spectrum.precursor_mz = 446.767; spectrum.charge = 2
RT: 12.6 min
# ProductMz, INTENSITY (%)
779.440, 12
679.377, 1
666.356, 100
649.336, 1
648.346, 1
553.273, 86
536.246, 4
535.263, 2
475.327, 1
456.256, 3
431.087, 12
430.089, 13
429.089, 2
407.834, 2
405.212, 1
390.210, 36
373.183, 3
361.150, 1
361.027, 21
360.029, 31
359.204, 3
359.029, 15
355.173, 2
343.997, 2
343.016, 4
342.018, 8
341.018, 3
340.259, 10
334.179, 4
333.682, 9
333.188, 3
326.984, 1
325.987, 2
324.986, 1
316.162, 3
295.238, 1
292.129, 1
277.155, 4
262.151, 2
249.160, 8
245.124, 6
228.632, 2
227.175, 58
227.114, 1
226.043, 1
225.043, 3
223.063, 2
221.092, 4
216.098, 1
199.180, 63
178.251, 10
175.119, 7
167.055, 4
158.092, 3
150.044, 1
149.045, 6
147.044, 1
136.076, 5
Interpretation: unassigned

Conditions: The sample originates from Homo sapiens. The sample: run type: pooled QC. Peptides were generated by digestion with trypsin. Mass spectrometer: Orbitrap Fusion Lumos. Fragmentation method: HCD.